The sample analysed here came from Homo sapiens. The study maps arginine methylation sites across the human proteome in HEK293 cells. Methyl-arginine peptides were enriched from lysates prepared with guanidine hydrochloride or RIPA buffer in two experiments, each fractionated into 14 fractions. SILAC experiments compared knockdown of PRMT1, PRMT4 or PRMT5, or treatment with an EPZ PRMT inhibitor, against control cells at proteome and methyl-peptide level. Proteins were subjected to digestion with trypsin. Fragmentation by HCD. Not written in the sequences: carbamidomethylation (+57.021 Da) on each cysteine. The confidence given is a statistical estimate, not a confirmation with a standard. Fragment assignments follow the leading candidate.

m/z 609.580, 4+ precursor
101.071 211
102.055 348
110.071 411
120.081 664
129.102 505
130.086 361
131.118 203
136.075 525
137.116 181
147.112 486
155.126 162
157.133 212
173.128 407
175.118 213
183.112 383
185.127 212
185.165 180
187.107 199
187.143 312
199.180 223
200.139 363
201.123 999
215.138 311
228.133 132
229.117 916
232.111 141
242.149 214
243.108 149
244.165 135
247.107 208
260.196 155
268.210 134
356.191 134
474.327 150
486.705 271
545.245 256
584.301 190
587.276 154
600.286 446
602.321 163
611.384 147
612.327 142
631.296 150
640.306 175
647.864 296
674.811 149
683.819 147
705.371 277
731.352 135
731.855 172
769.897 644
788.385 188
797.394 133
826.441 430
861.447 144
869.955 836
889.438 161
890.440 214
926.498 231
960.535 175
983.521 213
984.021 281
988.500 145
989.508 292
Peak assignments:
147.11 y1
260.20 y2
187.14 y3^2+
474.33 y4
611.38 y5
647.86 y11^2+
705.37 y12^2+
769.90 y13^2+
826.44 y14^2+
869.96 y15^2+
926.50 y16^2+
983.52 y17^2+
229.12 b2
584.30 b5
129.10 y1-H2O
130.09 y1-NH3
861.45 y15-NH3^2+
201.12 a2
200.14 internal-NL-CO
215.14 internal-TL
228.13 internal-NL
242.15 internal-LQ
243.11 internal-QN
356.19 internal-LQN
101.07 imm. Q
102.06 imm. E
110.07 imm. H
984.02 y17^2+ M+1
ID: LDLQNLSLEDGRNQEVHTLIK
Reliability: 90%
Elemental formula: C104H175N31O36 | Calculated mass: 2434.2816 Da | Intensity explained: 55% | Protein match: Pseudouridylate synthase PUS7L (PUS7L, Q9H0K6) | Organism: Homo sapiens | Observed mass: 2434.291 Da | Residues the ladder does not order: L1-D2, L3-Q4, G11-V16